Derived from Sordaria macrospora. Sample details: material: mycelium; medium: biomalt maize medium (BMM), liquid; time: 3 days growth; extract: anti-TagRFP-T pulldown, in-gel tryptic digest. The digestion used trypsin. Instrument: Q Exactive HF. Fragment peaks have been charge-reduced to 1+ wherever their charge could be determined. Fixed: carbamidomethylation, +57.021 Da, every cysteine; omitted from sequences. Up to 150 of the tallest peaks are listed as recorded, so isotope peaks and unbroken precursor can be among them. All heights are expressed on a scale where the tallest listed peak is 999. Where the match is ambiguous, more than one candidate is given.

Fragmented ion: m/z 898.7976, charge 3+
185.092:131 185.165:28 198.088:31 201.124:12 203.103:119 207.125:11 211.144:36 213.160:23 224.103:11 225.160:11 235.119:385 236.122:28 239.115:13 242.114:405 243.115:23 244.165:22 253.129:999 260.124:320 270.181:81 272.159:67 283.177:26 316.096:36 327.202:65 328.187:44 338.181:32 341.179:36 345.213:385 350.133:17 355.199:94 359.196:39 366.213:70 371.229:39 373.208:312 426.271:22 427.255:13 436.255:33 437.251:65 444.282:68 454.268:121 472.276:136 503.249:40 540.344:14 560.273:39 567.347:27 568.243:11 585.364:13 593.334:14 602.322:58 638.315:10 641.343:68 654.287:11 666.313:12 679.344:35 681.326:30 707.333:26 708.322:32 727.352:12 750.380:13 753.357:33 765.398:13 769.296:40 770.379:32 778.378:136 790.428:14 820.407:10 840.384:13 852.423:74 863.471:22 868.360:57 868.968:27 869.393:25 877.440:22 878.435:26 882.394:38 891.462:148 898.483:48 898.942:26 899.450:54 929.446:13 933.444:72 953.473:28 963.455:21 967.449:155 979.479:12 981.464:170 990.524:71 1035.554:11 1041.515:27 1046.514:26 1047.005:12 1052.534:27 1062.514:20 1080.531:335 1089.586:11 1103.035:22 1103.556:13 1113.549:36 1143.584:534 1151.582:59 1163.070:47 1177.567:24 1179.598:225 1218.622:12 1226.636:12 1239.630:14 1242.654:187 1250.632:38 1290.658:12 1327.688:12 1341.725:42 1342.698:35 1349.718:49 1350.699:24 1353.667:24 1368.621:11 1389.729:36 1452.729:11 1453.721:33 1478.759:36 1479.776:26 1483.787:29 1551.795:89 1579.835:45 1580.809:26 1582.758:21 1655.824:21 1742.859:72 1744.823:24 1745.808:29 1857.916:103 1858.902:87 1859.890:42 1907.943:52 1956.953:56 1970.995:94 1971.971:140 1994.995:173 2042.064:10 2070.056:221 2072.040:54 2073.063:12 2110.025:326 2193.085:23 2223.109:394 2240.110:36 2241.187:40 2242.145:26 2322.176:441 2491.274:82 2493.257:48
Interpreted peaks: 253.129 y2, 366.213 y3, 437.251 y4, 641.343 y6, 770.379 y7, 933.444 y8, 1143.584 y10, 1242.654 y11, 1341.725 y12, 1579.835 y14, 1994.995 y19, 2110.025 y20, 2223.109 y21, 2322.176 y22, 203.103 b2, 260.124 b3, 373.208 b4, 472.276 b5, 585.364 b6, 1353.667 b14, 1452.729 b15, 1551.795 b16, 235.119 y2-18, 185.092 b2-18, 242.114 b3-18, 355.199 b4-18, 454.268 b5-18, 567.347 b6-18, 2240.110 b22-18, 345.213 a4, 444.282 a5, 185.165 int. IV-28, 201.124 int. VT, 211.144 int. PI, 213.160 int. IV, 239.115 int. TH, 270.181 int. GIV, 272.159 int. TGI, 328.187 int. VLD, 338.181 int. VTH, 350.133 int. YEG, 371.229 int. TGIV, 503.249 int. PIYE, 560.273 int. PIYEG, 236.122 y2-18 M+1, 243.115 b3-18 M+1
Matches:
  TTGIVLDSGDGVTHVVPIYEGFALPH | near certain, 99%
Mods: none; Molecular formula: C123H188N30O38; Monoisotopic mass: 2693.3701 Da; Explained intensity: 60%; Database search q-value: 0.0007; Measured neutral mass: 2693.371 Da; Stretches of unproven order: S8-V12, T13-H14, P17-I18, G21-F22, P25-H26